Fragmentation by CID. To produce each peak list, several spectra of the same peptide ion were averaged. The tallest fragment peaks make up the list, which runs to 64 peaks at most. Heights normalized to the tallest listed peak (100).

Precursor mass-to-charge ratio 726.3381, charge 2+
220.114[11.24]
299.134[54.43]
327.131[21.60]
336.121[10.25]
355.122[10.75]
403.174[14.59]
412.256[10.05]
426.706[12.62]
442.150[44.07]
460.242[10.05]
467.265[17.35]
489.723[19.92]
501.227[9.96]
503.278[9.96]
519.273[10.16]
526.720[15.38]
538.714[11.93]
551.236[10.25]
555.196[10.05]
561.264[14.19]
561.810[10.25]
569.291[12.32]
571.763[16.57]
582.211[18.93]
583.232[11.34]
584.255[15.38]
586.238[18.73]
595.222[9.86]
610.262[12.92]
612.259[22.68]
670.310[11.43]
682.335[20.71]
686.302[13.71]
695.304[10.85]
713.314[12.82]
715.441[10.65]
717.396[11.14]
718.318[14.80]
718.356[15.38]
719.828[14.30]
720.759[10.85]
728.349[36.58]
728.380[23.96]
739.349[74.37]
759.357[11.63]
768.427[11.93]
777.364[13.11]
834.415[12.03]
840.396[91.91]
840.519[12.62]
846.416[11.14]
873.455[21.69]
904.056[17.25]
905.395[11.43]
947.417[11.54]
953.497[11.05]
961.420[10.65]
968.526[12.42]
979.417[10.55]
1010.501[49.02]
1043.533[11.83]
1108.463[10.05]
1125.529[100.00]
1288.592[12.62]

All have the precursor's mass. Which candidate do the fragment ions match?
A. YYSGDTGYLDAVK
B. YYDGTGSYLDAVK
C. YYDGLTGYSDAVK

Answer: C

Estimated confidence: firm
Fragment assignments:
519.27	y5
682.34	y6
739.35	y7
840.40	y8
953.50	y9
1010.50	y10
1125.53	y11
1288.59	y12
327.13	b2
442.15	b3
612.26	b5
713.31	b6
695.30	b6-H2O
299.13	a2
336.12	internal YDG